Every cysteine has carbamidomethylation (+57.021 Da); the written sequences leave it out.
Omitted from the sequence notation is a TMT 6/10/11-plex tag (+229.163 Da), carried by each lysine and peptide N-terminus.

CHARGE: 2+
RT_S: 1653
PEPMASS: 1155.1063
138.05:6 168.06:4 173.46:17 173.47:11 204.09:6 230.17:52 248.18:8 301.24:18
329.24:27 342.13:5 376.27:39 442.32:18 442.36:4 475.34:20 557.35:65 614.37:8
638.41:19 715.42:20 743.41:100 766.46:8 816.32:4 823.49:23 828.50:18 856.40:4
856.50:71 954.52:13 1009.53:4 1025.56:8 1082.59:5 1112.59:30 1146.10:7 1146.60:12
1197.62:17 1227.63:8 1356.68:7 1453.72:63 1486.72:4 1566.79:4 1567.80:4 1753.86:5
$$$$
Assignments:
- y1, 376.27
- y2, 475.34
- y3, 638.41
- y4, 766.46
- y5, 823.49
- y6, 954.52
- y7, 1025.56
- y8, 1112.59
- y9, 1227.63
- y11, 1453.72
- y12, 1566.79
- b1, 329.24
- b2, 442.32
- b3, 557.35
- b4, 614.37
- b5, 743.41
- b6, 856.50
- b8, 1082.59
- b9, 1197.62
- b12, 1486.72
- a1, 301.24
- a5, 715.42
- a6, 828.50
- p-H2O++, 1146.10
- p-NH3++, 1146.60
- int. PED, 342.13
- intact tag, 230.17
- y12 isotope, 1567.80
Candidate: VLDGEIPEDSAMGQYVK, probability 99%
Molecular formula: C96[13C]8H167N21[15N]2O33S
Monoisotopic mass: 2308.2026 Da
Error: -2.0 ppm
Matched intensity: 90%
Order not shown by the fragments: P7-E8

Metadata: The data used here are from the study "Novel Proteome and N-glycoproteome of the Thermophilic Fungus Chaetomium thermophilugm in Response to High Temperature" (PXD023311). The material is from Thermochaetoides thermophila. Conditions of this sample: strain: CGMCC 3.17990; material: mycelium; medium: CCM medium; time: 3 days growth; temperature: 30, 50 and 55 °C mixed in one TMT set; fraction: 9. The proteins were cleaved with trypsin. Spectra from Q Exactive Plus, fragmentation method HCD.